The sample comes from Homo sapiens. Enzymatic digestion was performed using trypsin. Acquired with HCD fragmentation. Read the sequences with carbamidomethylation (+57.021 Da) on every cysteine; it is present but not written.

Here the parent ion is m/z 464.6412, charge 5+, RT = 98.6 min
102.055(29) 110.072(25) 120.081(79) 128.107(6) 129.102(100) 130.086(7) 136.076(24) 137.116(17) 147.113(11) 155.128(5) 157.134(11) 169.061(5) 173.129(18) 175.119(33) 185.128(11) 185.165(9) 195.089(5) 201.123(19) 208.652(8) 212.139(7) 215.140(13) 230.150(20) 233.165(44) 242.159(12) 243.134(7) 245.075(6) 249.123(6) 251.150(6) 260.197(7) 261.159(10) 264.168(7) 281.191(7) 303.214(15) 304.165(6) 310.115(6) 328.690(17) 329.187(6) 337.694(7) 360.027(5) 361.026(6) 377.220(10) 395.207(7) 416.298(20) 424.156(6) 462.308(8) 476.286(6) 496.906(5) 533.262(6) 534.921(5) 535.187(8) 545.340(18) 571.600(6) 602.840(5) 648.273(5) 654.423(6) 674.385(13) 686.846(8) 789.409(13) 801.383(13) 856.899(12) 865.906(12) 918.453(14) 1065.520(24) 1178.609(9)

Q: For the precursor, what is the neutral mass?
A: In daltons, 2318.170, from (m/z − 1.00728) × 5.

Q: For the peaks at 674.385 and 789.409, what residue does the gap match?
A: The residue matching the gap of 115.024 is aspartate (D), residue mass 115.027.

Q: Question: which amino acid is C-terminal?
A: R, that is, arginine.

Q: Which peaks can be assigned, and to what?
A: 175.119 y1 | 303.214 y2 | 416.298 y3 | 208.652 y3(2+) | 545.340 y4 | 674.385 y5 | 337.694 y5(2+) | 789.409 y6 | 395.207 y6(2+) | 918.453 y7 | 1065.520 y8 | 533.262 y8(2+) | 1178.609 y9 | 686.846 y11(2+) | 801.383 y14(2+) | 865.906 y15(2+) | 201.123 b2 | 476.286 b4 | 264.168 y4-H2O(2+) | 328.690 y5-H2O(2+) | 856.899 y15-H2O(2+) | 173.129 a2 | 195.089 int. GH | 212.139 int. TK-H2O | 215.140 int. IE-CO | 230.150 int. TK | 233.165 int. FI-CO | 243.134 int. IE | 245.075 int. ED | 251.150 int. HL | 261.159 int. FI | 310.115 int. DGH | 377.220 int. TKF | 102.055 imm(E) | 110.072 imm(H) | 120.081 imm(F)

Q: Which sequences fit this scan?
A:
- VTKFIEGGDGHLFEDEEIKR - very high

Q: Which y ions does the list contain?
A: y1, y2, y3, y4, y5, y6, y7, y8, y9, y11, y14 and y15.

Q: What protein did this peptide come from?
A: Periostin (POSTN, Q15063), residues 787 to 806.